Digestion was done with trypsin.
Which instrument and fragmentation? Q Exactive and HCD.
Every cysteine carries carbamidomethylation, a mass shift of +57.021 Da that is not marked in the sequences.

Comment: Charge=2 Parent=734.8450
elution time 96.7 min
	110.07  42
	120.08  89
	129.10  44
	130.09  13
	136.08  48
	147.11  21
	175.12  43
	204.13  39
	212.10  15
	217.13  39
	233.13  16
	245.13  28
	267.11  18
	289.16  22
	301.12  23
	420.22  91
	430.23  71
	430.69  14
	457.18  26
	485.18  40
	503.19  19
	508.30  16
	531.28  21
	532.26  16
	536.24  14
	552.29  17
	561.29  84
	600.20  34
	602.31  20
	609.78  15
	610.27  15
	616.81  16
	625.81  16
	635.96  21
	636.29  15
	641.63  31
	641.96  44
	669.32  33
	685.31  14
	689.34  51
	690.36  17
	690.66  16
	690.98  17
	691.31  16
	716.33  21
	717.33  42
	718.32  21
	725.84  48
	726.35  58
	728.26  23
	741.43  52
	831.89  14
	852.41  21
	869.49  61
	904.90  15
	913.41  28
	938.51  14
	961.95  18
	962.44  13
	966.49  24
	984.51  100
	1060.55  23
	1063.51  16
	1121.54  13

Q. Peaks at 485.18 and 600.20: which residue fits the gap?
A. Observed 115.02, residue mass 115.03, matched to asparagine (N) with deamidation.

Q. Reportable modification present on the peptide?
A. Yes, it is modified: deamidation on N5.

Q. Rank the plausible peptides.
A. MSEHN[Deamidated]GAPEILGGR
Confidence: 99%

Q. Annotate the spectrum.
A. 110.07 (imm(H)), 175.12 (y1), 289.16 (y3), 457.18 (a4), 485.18 (b4), 552.29 (y11-H2O++), 561.29 (y11++), 600.20 (b5), 610.27 (b12-H2O++), 616.81 (y12-H2O++), 625.81 (y12++), 669.32 (y13++), 725.84 (prec-H2O++), 728.26 (b7), 741.43 (y7), 869.49 (y9), 984.51 (y10)

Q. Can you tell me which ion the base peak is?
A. The annotation at m/z 984.51 is y10, which stands for the last 10 residues (NGAPEILGGR), charge 1+.

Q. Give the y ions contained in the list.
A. y1, y3, y7, y9, y10, y11, y12 and y13.